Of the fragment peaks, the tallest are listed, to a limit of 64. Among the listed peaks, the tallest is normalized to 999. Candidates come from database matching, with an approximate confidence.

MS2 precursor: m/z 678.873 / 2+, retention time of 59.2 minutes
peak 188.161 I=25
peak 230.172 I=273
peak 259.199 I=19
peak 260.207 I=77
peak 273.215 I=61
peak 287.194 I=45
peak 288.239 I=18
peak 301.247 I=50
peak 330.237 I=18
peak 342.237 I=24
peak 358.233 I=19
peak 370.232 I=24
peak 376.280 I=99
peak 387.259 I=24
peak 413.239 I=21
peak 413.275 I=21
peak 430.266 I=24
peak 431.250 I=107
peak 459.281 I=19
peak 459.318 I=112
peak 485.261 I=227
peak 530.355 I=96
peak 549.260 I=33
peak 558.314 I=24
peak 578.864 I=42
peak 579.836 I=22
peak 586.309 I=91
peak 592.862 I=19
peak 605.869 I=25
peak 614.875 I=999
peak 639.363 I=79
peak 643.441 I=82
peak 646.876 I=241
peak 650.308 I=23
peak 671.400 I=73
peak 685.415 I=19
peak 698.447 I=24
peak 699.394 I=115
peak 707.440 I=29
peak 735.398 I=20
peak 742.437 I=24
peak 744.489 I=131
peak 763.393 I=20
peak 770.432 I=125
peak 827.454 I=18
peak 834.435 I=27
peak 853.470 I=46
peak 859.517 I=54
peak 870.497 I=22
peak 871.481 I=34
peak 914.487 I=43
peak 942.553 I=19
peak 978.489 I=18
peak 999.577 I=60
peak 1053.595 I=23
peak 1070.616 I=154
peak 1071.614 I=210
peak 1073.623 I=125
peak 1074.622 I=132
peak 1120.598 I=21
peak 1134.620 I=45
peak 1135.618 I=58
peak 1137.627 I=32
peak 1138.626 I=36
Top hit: (+229.16)-GM(+15.99)DTLAM(+15.99)K(+229.16) [very likely]
Modified residues: a TMT 6/10/11-plex tag on the N-terminus, oxidation on M2, oxidation on M7 and a TMT 6/10/11-plex tag on K8
Elemental formula: C51[13C]8H103N11[15N]2O18S2
Calculated mass: 1355.7195 Da
Share of listed intensity explained: 39%
Bonds covered: 6 of 7
Protein's organism: Desulfitobacterium hafniense
Neutral mass: 1355.731 Da
Peak assignments: y1 = 376.280, y4 = 707.440, b1 = 287.194, b3 = 549.260, b4 = 650.308, b5 = 763.393, b6 = 834.435, y2-CH4SO = 459.318, y3-CH4SO = 530.355, y4-CH4SO = 643.441, y5-CH4SO = 744.489, y6-CH4SO = 859.517, b2-CH4SO = 370.232, b3-CH4SO = 485.261, b4-CH4SO = 586.309, b5-CH4SO = 699.394, b6-CH4SO = 770.432, a1 = 259.199, a5 = 735.398, precursor-CH4SO++ = 646.876, intact tag = 230.172

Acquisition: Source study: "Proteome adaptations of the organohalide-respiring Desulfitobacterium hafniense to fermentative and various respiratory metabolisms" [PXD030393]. This one is from Desulfitobacterium hafniense DCB-2. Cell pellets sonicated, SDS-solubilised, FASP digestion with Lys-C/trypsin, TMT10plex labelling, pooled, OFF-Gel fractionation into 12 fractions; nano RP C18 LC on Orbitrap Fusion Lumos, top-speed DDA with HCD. Conditions of this sample: strain: DCB-2; material: cells; extract: OFF-Gel peptide fraction; fraction: 07. Enzymatic digestion was performed using trypsin. Precursors were fragmented using HCD; instrument: Orbitrap Fusion Lumos.